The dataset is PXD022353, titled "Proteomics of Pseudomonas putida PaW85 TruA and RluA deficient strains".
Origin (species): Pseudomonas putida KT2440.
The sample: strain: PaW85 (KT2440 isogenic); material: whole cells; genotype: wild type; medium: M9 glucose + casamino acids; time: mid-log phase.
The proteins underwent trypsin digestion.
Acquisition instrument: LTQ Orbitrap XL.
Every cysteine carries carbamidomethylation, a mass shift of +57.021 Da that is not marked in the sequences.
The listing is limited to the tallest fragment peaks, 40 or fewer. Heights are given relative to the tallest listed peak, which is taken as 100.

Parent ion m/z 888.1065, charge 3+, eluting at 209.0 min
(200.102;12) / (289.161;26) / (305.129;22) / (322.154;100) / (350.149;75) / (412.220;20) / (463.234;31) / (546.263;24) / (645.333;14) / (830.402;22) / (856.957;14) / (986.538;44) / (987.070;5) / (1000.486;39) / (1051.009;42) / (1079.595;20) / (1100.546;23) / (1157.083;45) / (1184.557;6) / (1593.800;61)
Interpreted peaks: 289.16 = y3 +GGR; 546.26 = y6 +AAD; 645.33 = y7 +V; 830.40 = y9 +NA; 1593.80 = y16; 1000.49 = y20++; 1051.01 = y21++ +T; 1100.55 = y22++ +V; 1157.08 = y23++ +L; 350.15 = b2 +WY; 463.23 = b3 +L; 322.15 = a2
Best hit: WYLVTPDGHPFYSLGVNAVAADGGR
Reliability: strong
Mods: none
Chemical formula: C123H176N32O35
Explained intensity: 78%
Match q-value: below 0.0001
Protein: Hydrolase (PP_1126, Q88NS8)
Residues: 318-342
Observed mass: 2661.298 Da